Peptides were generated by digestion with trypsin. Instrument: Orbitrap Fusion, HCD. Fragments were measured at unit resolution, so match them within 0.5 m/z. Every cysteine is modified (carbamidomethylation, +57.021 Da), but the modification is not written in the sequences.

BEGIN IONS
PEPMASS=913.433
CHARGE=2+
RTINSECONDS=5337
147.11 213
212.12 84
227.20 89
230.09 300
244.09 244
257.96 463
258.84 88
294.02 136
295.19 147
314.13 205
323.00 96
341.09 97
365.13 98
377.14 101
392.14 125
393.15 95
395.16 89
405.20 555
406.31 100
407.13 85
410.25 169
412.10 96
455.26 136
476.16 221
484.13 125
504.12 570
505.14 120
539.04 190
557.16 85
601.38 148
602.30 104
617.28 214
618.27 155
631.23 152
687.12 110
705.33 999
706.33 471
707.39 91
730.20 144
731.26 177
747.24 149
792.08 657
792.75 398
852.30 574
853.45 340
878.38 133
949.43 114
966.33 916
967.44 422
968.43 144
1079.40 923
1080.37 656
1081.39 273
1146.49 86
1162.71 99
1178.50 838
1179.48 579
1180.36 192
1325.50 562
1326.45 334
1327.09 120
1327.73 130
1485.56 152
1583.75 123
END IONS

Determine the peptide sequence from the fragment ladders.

A precursor at m/z 913.433 with charge 2+ means a neutral mass of 1824.851 Da.

The y series is read from the C-terminus and starts from water plus a proton (19.018):
y1 147.11: +128.09 = K/Q
y2 294.02: +146.91 = F
y3 365.13: +71.11 = A
y 705.33: +340.20 = unidentified residues
y 852.30: +146.97 = F
y 966.33: +114.03 = N
y 1079.40: +113.07 = L/I
y 1178.50: +99.10 = V
y 1325.50: +147.00 = F
y 1485.56: +160.06 = C(+57.02)
Mass difference, last y ion to MH+: 340.30 = unidentified residues

b ladder, starting at 1.007 for a proton, read from the N-terminus:
b2 244.09: +243.08 = possibly D + K/Q, or E + N, or G + W, or R + S (order not shown)
b3 341.09: +97.00 = P
b 747.24: +406.15 = unidentified residues

From these steps alone: [243.08 Da]PCFVLNF[340.20 Da]AF(K/Q). Read L as L or I.

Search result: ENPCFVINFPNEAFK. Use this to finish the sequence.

EN weighs 243.086, for the gap of 243.08.
PNE weighs 340.138, for the gap of 340.20.
Peptide mass: 1824.851 Da (calculated).

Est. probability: 0.99
Peak labels: 147.11: y1 | 294.02: y2 | 365.13: y3 | 705.33: y6 | 852.30: y7 | 966.33: y8 | 1079.40: y9 | 1178.50: y10 | 1325.50: y11 | 1485.56: y12 | 792.08: y13(2+) | 244.09: b2 | 341.09: b3 | 747.24: b6 | 476.16: y4-H2O | 949.43: y8-NH3 | 323.00: b3-H2O | 484.13: b4-NH3 | 631.23: b5-NH3 | 730.20: b6-NH3 | 706.33: y6 iso1 | 853.45: y7 iso1 | 967.44: y8 iso1 | 1080.37: y9 iso1 | 1179.48: y10 iso1 | 1326.45: y11 iso1